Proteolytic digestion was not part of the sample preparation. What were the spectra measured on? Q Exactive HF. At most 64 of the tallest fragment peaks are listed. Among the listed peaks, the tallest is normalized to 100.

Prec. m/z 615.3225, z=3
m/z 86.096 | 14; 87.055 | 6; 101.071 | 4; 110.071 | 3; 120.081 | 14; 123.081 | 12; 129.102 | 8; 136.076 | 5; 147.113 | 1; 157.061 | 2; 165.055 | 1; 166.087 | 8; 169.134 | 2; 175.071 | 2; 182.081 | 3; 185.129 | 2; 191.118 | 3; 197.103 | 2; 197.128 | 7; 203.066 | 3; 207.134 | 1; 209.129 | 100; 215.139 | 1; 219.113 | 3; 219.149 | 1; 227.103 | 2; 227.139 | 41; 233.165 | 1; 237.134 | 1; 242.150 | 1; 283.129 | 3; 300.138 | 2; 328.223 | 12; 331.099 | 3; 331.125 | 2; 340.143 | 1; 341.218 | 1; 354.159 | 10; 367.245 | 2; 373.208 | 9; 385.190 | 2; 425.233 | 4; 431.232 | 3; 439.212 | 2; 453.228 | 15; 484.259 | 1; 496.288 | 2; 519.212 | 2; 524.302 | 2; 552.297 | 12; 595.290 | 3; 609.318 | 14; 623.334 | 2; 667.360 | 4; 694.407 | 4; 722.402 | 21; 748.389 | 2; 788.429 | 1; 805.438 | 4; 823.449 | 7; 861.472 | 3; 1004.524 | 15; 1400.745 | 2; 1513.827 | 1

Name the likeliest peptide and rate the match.
SDQLFYTKIFLDPEK 99%

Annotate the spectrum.
120.08: imm. F, 609.32: p-H2O(3+), 86.10: imm. L/I, 373.21: y3, 129.10: y1-H2O, 136.08: imm. Y, 101.07: imm. Q, 203.07: b2, 861.47: y7, 748.39: y6, 175.07: a2, 331.13: b3, 1400.75: y11, 147.11: y1, 1513.83: y12

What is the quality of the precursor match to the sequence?
Using the theoretical m/z of 615.3207, one obtains an error of +2.9 ppm.

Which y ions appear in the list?
y1, y3, y6, y7, y11 and y12.

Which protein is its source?
Procollagen-lysine,2-oxoglutarate 5-dioxygenase 1 (PLOD1, Q02809, Homo sapiens), residues 178 to 192.